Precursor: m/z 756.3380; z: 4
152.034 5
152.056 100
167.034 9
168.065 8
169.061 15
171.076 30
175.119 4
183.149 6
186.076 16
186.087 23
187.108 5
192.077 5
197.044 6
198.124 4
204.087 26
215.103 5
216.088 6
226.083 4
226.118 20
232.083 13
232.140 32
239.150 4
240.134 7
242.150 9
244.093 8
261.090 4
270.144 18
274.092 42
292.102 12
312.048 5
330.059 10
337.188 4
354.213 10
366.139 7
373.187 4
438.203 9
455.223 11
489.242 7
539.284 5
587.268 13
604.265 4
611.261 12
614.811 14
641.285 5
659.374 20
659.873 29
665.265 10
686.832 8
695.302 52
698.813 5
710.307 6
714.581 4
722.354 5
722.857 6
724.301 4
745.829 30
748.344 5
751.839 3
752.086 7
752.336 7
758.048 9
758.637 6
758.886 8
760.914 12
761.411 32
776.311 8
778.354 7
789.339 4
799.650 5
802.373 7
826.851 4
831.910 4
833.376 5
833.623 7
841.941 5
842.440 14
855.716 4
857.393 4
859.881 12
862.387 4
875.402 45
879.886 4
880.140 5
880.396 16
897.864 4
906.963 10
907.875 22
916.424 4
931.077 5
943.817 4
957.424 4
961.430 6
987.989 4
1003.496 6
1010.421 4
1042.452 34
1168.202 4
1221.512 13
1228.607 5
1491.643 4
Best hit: VDQDKDKDC(cam)SLDC(cam)AGSPQKPLC(cam)ASDGR (near certain)
Modified residues: carbamidomethylation on C9, carbamidomethylation on C13 and carbamidomethylation on C22
Molecular formula: C119H196N38O48S3
Matched intensity: 20%
Cleavages seen: 14 of 26
Stretches of unproven order: V1-D2, Q3-D4, K5-S10, G15-S16, P17-Q18, C22-D25
Annotation: {"175.119": "y1 +R", "232.140": "y2 +G", "665.265": "y6", "778.354": "y7 +L", "875.402": "y8 +P", "438.203": "y8++", "1003.496": "y9 +K", "1228.607": "y11 +PQ", "614.811": "y11++", "686.832": "y13++ +GS", "722.354": "y14++ +A", "802.373": "y15++ +C(cam)", "859.881": "y16++ +D", "916.424": "y17++ +L", "855.716": "y23+++", "215.103": "b2 +VD", "710.307": "b12++", "897.864": "b16++", "1010.421": "b18++ +PQ", "931.077": "b25+++", "857.393": "y8-H2O", "187.108": "a2", "751.839": "parent-H2O++++", "752.086": "parent-NH3++++", "722.857": "y14++ isotope", "752.336": "parent-NH3++++ isotope"}

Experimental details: Proteins digested either in solution (ISD) or by protein aggregation capture (PAC); optional plasma pretreatments coded SMSC and RPR; LC-MS/MS proteomics. enzyme=trypsin. Fragmentation technique: HCD.